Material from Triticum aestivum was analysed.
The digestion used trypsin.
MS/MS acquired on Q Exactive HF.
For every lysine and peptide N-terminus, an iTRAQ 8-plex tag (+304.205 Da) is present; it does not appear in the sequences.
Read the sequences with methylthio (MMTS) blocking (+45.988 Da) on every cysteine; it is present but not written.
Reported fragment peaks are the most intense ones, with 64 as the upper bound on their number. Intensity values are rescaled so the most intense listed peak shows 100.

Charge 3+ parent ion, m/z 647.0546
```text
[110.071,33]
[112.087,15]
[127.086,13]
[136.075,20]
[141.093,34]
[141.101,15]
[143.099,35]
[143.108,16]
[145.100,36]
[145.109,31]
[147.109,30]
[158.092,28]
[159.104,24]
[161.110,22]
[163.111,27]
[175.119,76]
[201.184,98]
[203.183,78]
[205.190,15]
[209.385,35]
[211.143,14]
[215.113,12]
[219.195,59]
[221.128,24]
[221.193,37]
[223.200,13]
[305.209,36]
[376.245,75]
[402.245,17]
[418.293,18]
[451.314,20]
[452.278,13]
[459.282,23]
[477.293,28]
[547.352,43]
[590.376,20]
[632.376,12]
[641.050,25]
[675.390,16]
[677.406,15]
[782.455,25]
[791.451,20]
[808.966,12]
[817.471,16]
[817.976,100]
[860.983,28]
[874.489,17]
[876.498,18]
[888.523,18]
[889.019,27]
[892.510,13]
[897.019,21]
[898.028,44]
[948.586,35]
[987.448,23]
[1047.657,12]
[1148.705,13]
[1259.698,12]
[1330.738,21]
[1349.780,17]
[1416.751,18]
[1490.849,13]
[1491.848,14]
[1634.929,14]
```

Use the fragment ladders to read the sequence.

The precursor at m/z 647.0546, charge 3+, has a neutral mass of 1938.142 Da.

Take water plus a proton (19.018) as the start and read the y series from the C-terminus:
y1 175.119: +156.101 = R
y3 402.245: +227.126 = a mass that would fit A + R, or L/I + N, or Q + V
y5 948.586: +546.341 = a mass that would fit K(+304.21) + N
y6 1047.657: +99.071 = V
y7 1148.705: +101.048 = T
y9 1349.780: +201.075 = a mass that would fit N + S
End of the y ladder to MH+: 589.37 = a mass that would fit V + W, after taking off the terminal +304.21

b series from the N-terminal end, starting value H+ (1.007):
b1 376.245: +375.238 = A with the terminal +304.21
b2 477.293: +101.048 = T
b3 590.376: +113.083 = L/I
b4 677.406: +87.030 = S
b5 791.451: +114.045 = N
b6 892.510: +101.059 = T

What the steps support is ATLSNTV<546.341><227.126>R; they leave the rest open. L stands for leucine or isoleucine, which have the same mass.

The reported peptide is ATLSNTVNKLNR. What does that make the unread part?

The gap of 546.341 is NK(itraq8), calculated 546.343.
The gap of 227.126 is LN, calculated 227.127.
Peptide mass: 1938.147 Da (calculated).

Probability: 99%
Interpreted peaks: 112.087 immonium R-NH3 | 158.092 y1-NH3 | 175.119 y1 | 305.209 intact tag | 376.245 b1 | 402.245 y3 | 459.282 b2-H2O | 477.293 b2 | 590.376 b3 | 641.050 precursor-H2O^3 | 675.390 y9^2 | 677.406 b4 | 782.455 y11^2 | 791.451 b5 | 874.489 b6-H2O | 892.510 b6 | 948.586 y5 | 1047.657 y6 | 1148.705 y7 | 1349.780 y9